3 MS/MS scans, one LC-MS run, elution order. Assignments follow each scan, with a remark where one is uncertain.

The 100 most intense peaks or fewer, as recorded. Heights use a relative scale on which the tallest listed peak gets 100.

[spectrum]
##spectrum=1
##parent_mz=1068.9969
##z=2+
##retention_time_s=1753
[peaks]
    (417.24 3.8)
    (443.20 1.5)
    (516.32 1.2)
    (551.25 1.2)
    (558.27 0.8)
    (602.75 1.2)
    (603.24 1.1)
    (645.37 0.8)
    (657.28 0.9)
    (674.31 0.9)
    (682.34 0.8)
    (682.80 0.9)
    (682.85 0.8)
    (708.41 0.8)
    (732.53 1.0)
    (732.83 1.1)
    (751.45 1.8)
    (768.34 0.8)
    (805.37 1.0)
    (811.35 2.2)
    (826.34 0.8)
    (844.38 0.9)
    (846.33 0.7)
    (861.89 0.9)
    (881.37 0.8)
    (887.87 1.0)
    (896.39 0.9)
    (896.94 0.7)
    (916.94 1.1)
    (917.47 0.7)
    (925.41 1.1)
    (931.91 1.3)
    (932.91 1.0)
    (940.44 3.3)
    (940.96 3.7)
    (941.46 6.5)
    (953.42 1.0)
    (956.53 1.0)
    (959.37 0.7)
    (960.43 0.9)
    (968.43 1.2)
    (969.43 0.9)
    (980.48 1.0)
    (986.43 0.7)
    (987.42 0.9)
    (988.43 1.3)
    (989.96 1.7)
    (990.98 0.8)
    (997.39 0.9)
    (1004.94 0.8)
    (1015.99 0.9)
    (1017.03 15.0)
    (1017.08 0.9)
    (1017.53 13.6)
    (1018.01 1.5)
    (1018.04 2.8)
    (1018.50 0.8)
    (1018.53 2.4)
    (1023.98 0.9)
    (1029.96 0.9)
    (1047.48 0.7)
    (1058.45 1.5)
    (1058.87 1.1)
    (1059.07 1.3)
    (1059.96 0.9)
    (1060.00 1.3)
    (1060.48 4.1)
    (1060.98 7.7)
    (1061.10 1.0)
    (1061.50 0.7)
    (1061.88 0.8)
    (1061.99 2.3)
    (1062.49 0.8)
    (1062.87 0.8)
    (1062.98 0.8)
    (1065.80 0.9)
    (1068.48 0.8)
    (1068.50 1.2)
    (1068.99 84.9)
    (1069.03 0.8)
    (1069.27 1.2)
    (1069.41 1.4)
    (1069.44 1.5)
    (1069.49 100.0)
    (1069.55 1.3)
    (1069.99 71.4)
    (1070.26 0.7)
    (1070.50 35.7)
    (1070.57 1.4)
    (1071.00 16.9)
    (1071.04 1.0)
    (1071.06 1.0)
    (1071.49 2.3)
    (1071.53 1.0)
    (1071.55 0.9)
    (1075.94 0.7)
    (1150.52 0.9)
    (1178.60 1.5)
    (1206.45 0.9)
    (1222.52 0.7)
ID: C[+57.0215]PK[+57.0215]C[+57.0215]NQNVYAAEEVAAAGK (0.75)
Labelled peaks: 417.24 [y5], 443.20 [b3], 516.32 [y6], 602.75 [b9-NH3++], 603.24 [b4], 645.37 [y7], 811.35 [b13++], 887.87 [b15-NH3++], 896.39 [b15++], 931.91 [b16++], 940.44 [y17++], 959.37 [b7], 980.48 [y18-NH3++], 987.42 [b18-NH3++], 1058.45 [b8], 1060.00 [p-H2O++], 1060.48 [p-NH3++], 1060.98 [p-NH3++ isotope], 1068.99 [p++], 1178.60 [y12]

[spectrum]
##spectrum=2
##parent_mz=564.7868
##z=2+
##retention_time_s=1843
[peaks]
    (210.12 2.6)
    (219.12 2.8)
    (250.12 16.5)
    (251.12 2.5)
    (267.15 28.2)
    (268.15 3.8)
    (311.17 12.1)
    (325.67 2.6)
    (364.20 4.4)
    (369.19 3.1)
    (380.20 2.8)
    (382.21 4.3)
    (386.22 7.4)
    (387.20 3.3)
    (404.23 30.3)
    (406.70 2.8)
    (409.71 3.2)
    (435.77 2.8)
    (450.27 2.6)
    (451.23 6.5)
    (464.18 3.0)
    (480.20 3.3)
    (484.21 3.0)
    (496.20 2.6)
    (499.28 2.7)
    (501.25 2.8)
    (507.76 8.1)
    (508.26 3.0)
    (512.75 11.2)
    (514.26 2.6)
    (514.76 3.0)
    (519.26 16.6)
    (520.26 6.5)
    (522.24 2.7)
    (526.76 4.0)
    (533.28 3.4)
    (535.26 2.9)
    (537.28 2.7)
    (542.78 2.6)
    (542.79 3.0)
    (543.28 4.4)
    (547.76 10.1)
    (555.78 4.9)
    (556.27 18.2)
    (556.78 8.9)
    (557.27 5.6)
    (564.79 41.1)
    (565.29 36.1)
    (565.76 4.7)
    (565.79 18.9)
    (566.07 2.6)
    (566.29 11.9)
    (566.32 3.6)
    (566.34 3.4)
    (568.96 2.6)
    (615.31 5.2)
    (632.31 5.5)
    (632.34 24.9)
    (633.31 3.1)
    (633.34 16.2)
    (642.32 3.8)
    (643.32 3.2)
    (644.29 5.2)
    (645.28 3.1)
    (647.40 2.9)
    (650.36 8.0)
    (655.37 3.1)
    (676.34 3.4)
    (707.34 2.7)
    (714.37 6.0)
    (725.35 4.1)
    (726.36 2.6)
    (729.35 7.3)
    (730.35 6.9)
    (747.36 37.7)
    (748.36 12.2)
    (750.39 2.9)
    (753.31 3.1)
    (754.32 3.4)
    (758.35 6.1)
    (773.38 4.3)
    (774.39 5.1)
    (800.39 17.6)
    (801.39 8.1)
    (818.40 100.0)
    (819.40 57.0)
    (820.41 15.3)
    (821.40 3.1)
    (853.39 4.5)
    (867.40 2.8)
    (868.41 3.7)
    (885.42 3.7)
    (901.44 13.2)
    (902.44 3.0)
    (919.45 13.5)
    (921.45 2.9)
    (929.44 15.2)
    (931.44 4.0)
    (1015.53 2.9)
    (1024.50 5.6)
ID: NLT[-18.0106]ADLDQTR (0.80)
Labelled peaks: 210.12 [b2-H2O], 311.17 [b3], 364.20 [b4-H2O], 382.21 [b4], 386.22 [y3-H2O], 387.20 [y3-NH3], 404.23 [y3], 409.71 [y7++], 451.23 [y8++], 480.20 [b5-NH3], 501.25 [y4-H2O], 507.76 [y9++], 508.26 [y9++ isotope], 519.26 [y4], 520.26 [y4 isotope], 555.78 [p-H2O++], 556.27 [p-NH3++], 556.78 [p-NH3++ isotope], 564.79 [p++], 565.29 [p++ isotope], 615.31 [y5-NH3], 632.34 [y5], 633.34 [y5 isotope], 707.34 [b7-H2O], 725.35 [b7], 729.35 [y6-H2O], 730.35 [y6-H2O isotope], 747.36 [y6], 748.36 [y6 isotope], 800.39 [y7-H2O], 801.39 [y7-H2O isotope], 818.40 [y7], 819.40 [y7 isotope], 820.41 [y7 2nd isotope], 853.39 [b8], 901.44 [y8], 902.44 [y8 isotope]

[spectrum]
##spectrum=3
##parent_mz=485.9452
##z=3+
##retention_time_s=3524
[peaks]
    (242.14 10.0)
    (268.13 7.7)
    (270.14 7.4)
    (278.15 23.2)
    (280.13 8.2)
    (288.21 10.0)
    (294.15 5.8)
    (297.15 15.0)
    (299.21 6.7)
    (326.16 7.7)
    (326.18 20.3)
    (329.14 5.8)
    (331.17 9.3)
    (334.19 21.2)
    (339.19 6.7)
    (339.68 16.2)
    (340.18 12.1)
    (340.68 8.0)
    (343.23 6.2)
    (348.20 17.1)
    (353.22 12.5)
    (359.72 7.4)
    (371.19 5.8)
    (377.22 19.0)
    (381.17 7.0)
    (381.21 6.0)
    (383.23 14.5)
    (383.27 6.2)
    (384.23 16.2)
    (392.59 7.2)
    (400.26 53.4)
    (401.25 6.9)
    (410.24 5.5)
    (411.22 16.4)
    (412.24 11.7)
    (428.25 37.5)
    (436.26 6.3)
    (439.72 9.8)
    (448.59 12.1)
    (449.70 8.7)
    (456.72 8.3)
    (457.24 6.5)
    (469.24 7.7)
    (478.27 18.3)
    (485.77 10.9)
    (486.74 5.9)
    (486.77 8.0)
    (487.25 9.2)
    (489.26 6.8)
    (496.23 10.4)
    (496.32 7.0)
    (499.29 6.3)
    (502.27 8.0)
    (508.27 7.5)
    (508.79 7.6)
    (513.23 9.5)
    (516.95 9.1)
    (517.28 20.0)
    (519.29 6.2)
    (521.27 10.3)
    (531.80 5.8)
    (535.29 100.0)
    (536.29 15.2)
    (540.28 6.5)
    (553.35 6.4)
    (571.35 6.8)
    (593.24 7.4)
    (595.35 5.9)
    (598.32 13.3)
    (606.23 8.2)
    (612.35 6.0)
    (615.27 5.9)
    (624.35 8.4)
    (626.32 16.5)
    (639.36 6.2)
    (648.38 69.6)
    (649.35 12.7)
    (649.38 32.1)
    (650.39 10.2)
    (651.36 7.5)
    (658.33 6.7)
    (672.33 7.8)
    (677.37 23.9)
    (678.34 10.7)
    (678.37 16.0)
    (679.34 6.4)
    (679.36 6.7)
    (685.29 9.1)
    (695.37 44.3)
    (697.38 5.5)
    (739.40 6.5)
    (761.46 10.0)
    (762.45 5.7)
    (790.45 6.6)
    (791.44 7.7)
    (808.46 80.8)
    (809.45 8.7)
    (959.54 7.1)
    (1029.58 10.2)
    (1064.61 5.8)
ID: KGEIPT[-18.0106]SILGTVMK (0.40); KGEIPTS[-18.0106]ILGTVMK (0.30); KGEIPT[-18.0106]SLLGTVMK (0.15)
Labelled peaks (top candidate): 268.13 [PT[-18.0106]S internal], 278.15 [y2], 297.15 [b3-H2O], 339.19 [b7-H2O++], 339.68 [b7-NH3++], 340.18 [EIP internal], 377.22 [y3], 381.21 [IPT[-18.0106]S internal], 400.26 [a4], 410.24 [b4-H2O], 411.22 [b4-NH3], 428.25 [b4], 478.27 [y4], 508.27 [b5-NH3], 517.28 [y5-H2O], 531.80 [b11-NH3++], 535.29 [y5], 536.29 [y5 isotope], 571.35 [y11++], 648.38 [y6], 649.38 [y6 isotope], 677.37 [b7-H2O], 678.34 [b7-NH3], 678.37 [b7-H2O isotope], 679.34 [b7-NH3 isotope], 679.36 [b7-H2O 2nd isotope], 695.37 [b7], 761.46 [y7], 762.45 [y7 isotope], 790.45 [b8-H2O], 791.44 [b8-NH3], 808.46 [b8], 809.45 [b8 isotope]

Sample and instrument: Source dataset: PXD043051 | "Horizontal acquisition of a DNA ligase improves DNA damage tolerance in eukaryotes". Source species: Adineta vaga. The sample: material: whole animal soluble protein extract. Peptides were generated by digestion with trypsin. Analysis was carried out on timsTOF Pro.